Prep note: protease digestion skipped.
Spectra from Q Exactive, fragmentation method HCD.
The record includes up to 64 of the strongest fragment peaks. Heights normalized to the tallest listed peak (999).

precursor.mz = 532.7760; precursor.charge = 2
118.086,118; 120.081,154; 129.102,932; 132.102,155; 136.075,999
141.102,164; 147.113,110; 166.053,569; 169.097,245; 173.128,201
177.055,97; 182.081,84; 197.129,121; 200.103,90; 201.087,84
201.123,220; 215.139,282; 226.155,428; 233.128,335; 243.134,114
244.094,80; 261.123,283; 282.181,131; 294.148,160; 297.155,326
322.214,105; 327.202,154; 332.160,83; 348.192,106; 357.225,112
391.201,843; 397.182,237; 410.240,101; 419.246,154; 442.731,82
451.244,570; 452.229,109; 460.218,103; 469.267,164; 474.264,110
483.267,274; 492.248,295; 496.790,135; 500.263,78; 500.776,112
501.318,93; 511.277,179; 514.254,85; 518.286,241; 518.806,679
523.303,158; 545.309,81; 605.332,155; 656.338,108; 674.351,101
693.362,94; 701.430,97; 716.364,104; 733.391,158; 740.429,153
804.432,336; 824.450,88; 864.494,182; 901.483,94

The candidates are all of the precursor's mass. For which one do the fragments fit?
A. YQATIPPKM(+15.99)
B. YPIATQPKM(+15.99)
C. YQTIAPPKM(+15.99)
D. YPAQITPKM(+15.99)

YPAQITPKM(+15.99), choice D. Matching b and y ions: 6 for A, 8 for B, 6 for C and 13 for D.

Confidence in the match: 99%
What each peak is: 136.075 Y immonium; 166.053 y1; 233.128 a2; 261.123 b2; 294.148 y2; 297.155 internal PAQ; 327.202 y3-CH4SO; 332.160 b3; 391.201 y3; 410.240 internal PAQI; 419.246 y8-CH4SO++; 442.731 y8-NH3++; 451.244 y8++; 460.218 b4; 492.248 y4; 500.776 prec-CH4SO++; 605.332 y5; 656.338 b6-H2O; 674.351 b6; 716.364 y6-NH3; 733.391 y6; 740.429 y7-CH4SO; 804.432 y7; 901.483 y8